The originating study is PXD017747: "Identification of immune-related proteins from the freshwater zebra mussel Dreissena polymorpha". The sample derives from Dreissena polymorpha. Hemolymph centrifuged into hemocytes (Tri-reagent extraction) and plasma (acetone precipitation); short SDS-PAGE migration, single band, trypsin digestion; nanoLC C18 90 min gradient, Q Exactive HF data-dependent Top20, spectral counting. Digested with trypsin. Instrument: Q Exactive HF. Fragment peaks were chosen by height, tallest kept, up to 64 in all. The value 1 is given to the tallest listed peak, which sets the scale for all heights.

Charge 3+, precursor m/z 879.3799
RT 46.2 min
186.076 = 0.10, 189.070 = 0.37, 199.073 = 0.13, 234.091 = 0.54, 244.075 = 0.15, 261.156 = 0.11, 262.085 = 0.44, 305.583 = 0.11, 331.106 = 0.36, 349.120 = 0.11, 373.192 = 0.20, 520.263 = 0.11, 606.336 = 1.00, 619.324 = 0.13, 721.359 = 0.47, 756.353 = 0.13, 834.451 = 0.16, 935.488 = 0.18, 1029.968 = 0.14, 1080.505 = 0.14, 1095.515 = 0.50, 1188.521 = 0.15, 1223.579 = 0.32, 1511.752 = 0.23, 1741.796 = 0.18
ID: C[+57.0215]TSETGC[+57.0215]VTEC[+57.0215]KQC[+57.0215]TIDGQVFR
Probability correct: 0.90
Modifications: carbamidomethylation on C1, carbamidomethylation on C7, carbamidomethylation on C11 and carbamidomethylation on C14
Formula: C104H170N32O40S4
Calculated monoisotopic mass: 2635.1135 Da
Precursor error: +1.7 ppm
Explained intensity: 70%
Bond coverage: 10 of 21
Protein: Uncharacterized protein (DPMN_031324, A0A9D4RH80)
Protein's organism: Dreissena polymorpha
Interpreted peaks:
186.076 = 0.10 unassigned, 189.070 = 0.37 unassigned, 199.073 = 0.13 unassigned, 234.091 = 0.54 a2, 244.075 = 0.15 b2-H2O, 261.156 = 0.11 unassigned, 262.085 = 0.44 b2, 305.583 = 0.11 unassigned, 331.106 = 0.36 b3-H2O, 349.120 = 0.11 b3, 373.192 = 0.20 unassigned, 520.263 = 0.11 unassigned, 606.336 = 1.00 y5, 619.324 = 0.13 unassigned, 721.359 = 0.47 y6, 756.353 = 0.13 y12++, 834.451 = 0.16 y7, 935.488 = 0.18 y8, 1029.968 = 0.14 unassigned, 1080.505 = 0.14 unassigned, 1095.515 = 0.50 y9, 1188.521 = 0.15 unassigned, 1223.579 = 0.32 y10, 1511.752 = 0.23 unassigned, 1741.796 = 0.18 y14